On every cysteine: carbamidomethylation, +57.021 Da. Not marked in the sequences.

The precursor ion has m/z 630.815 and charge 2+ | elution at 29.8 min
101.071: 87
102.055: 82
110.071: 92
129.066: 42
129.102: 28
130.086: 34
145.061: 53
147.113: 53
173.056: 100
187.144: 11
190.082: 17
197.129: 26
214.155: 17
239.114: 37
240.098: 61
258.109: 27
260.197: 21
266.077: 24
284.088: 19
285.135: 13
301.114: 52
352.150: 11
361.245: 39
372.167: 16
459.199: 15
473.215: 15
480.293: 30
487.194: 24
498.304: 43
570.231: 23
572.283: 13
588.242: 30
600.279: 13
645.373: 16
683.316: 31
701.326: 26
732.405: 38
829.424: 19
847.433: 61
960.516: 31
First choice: (+43.01)-EQLDSFHTLK
Est. probability: 0.99
Formula: C55H85N15O19
Monoisotopic mass: 1259.6146 Da
Intensity explained: 72%
Cleavages seen: 9 of 9
Protein: Toll-like receptor 2 (TLR2, O60603)
Protein's organism: Homo sapiens
Observed mass: 1259.615 Da
Peak identities: 173.056 -> b1+; 110.071 -> H immonium; 101.071 -> Q immonium; 102.055 -> E immonium; 847.433 -> y7+; 145.061 -> a1+; 147.113 -> y1+; 301.114 -> b2+; 498.304 -> y4+; 361.245 -> y3+; 732.405 -> y6+; 239.114 -> internal-HT; 130.086 -> y1-NH3+; 960.516 -> y8+; 480.293 -> y4-H2O+; 129.102 -> y1-H2O+; 487.194 -> internal-DSFH; 260.197 -> y2+; 284.088 -> b2-NH3+; 829.424 -> y7-H2O+; 645.373 -> y5+; 372.167 -> internal-SFH; 473.215 -> internal-SFHT; 285.135 -> internal-FH

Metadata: Sample from Homo sapiens. The sample: clinical group: histologically normal; time: adult; material: monocytes; extract: basic reversed-phase peptide fractionation; method: basic reversed-phase fractionation, LTQ Orbitrap Velos; fraction: 17. Cleavage enzyme: trypsin. Precursor fragmentation: HCD.